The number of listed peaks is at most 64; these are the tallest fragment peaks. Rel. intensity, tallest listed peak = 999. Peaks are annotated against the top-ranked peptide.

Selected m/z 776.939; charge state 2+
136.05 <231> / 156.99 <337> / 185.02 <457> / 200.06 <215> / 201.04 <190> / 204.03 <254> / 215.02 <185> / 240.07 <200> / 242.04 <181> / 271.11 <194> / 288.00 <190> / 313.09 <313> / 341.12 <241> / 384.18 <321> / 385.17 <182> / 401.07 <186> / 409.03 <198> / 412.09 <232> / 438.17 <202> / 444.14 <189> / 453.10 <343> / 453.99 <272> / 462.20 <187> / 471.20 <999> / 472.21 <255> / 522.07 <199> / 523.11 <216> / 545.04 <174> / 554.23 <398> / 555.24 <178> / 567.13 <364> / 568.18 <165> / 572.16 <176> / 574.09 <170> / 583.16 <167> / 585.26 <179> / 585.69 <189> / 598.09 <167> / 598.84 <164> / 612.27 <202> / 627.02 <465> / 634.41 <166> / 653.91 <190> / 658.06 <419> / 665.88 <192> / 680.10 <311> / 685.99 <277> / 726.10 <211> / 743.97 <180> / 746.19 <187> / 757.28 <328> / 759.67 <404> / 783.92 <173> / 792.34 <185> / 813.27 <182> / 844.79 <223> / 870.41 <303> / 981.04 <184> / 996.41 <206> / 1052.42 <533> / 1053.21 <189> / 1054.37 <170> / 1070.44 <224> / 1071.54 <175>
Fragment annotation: [(204.03, "y2 +GK"), (471.20, "y5 +PGI"), (585.26, "y6 +N"), (757.28, "y8 +TA"), (870.41, "y9 +L"), (1070.44, "y11 +EA"), (185.02, "b2 +AL"), (313.09, "b3 +Q"), (384.18, "b4 +A"), (612.27, "b6 +VE"), (453.10, "y5-18"), (156.99, "a2"), (472.21, "y5 isotope"), (1071.54, "y11 isotope")]
Peptide: ALQAVEALTANPGIGK, high, 99%
Modifications: none; Calculated mass: 1551.8621 Da; Matched intensity: 29%; Bond coverage: 10 of 15; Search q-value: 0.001; Protein: Elongation factor Tu (tuf, Q118Z2); Residues: 175-190; Organism: Trichodesmium erythraeum; Specificity: one end was not made by the enzyme; Order not fixed by the main ion series: A1-L2, T9-A10, P12-I14, G15-K16

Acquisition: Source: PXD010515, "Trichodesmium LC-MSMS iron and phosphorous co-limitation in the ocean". The biological source of the sample is Trichodesmium erythraeum IMS101. Experimental condition: strain: IMS101. The digesting enzyme was trypsin. MS instrument: Orbitrap Fusion. Fragment m/z values are accurate only to about 0.5.